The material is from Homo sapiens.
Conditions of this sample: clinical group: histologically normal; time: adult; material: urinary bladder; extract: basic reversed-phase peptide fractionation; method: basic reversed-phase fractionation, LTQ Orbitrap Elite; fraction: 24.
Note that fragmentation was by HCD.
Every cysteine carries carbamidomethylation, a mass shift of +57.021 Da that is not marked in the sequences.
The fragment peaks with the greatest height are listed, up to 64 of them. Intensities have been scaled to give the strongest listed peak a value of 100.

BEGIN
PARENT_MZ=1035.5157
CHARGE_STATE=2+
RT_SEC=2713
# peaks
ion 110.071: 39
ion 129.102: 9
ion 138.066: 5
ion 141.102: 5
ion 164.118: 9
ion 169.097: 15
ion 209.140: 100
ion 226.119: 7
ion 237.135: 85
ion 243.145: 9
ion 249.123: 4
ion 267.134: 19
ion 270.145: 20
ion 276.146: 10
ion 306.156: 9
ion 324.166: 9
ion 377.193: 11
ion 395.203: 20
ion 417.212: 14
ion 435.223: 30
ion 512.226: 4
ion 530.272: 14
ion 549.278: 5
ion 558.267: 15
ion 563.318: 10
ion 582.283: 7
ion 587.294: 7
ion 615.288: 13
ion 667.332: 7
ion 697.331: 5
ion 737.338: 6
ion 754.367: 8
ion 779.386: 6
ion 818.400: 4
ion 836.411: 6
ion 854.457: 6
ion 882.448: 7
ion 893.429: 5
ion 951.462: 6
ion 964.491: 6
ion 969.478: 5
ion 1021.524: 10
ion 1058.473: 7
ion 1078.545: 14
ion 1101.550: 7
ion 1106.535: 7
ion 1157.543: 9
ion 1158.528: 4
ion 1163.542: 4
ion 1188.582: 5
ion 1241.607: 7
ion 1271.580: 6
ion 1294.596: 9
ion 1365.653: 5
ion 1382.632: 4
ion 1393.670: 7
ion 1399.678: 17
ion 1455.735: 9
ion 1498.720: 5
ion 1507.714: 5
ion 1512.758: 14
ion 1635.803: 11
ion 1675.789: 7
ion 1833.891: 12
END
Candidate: HVSAYGPGLSHGMVNKPATF, probability 0.99
Modifications: none | Theoretical neutral mass: 2069.0153 Da | Intensity explained: 77% | Bonds covered: 14 of 19 | From protein: Filamin-C (FLNC, Q14315) | Neutral mass: 2069.017 Da
Assigned peaks:
imm(H)	110.071
internal PA-CO	141.102
internal PA	169.097
a2	209.140
b2	237.135
internal NK	243.145
y2-H2O	249.123
y2	267.134
internal PAT	270.145
b3-H2O	306.156
b3	324.166
b4-H2O	377.193
b4	395.203
y4-H2O	417.212
y4	435.223
a5	530.272
internal PGLSHG	549.278
b5	558.267
y5	563.318
b12 2+	582.283
a6	587.294
b6	615.288
b14 2+	697.331
b16 2+	818.400
b9	882.448
b10-H2O	951.462
y9	964.491
b10	969.478
a11	1078.545
y10	1101.550
b11	1106.535
y11	1188.582
b13	1294.596
b14	1393.670
y14	1455.735
b15	1507.714
y15	1512.758
b16	1635.803
y18	1833.891